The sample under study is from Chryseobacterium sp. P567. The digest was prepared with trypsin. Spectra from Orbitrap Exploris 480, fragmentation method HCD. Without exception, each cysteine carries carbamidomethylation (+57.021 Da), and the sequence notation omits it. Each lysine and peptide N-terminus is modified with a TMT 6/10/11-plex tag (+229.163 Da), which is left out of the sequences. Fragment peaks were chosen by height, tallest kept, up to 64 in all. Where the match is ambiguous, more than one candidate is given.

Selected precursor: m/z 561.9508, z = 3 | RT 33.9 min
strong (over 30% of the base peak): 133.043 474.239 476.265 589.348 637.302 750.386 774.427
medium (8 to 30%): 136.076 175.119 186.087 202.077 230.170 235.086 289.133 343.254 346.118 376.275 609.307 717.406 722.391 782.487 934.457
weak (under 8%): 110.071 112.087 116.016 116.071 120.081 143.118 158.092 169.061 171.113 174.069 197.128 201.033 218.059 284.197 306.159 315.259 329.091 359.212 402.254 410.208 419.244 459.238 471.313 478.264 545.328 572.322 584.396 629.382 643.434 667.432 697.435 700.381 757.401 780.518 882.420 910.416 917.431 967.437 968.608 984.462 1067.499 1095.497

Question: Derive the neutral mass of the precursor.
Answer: 1682.831 Da, from (m/z − 1.00728) × 3.

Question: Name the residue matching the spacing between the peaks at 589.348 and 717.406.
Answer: Gap 128.058: glutamine (Q), residue mass 128.059.

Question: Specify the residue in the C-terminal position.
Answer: Arginine, i.e. R.

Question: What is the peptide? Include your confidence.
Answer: EDYLCGQIGLMR (0.99)

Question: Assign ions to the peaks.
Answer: 175.119 [y(1)], 306.159 [y(2)], 419.244 [y(3)], 476.265 [y(4)], 589.348 [y(5)], 717.406 [y(6)], 774.427 [y(7)], 934.457 [y(8)], 359.212 [b(1)], 474.239 [b(2)], 637.302 [b(3)], 750.386 [b(4)], 910.416 [b(5)], 967.437 [b(6)], 1095.497 [b(7)], 158.092 [y(1)-NH3], 289.133 [y(2)-NH3], 459.238 [y(4)-NH3], 572.322 [y(5)-NH3], 700.381 [y(6)-NH3], 757.401 [y(7)-NH3], 917.431 [y(8)-NH3], 609.307 [a(3)], 722.391 [a(4)], 882.420 [a(5)], 1067.499 [a(7)], 143.118 [internal IG-CO], 171.113 [internal IG], 186.087 [internal GQ], 218.059 [internal CG], 284.197 [internal IGL], 346.118 [internal CGQ], 112.087 [immonium R-NH3], 133.043 [immonium C(cam)], 136.076 [immonium Y], 230.170 [cleaved tag]

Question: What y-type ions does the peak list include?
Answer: y1, y2, y3, y4, y5, y6, y7 and y8.

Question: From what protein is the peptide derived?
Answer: DinB family protein (EU348_09760, A0A411DM56, Chryseobacterium indologenes), residues 145 to 156; the same sequence is also encoded elsewhere (other genes: 1).

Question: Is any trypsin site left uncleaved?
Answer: The peptide contains none.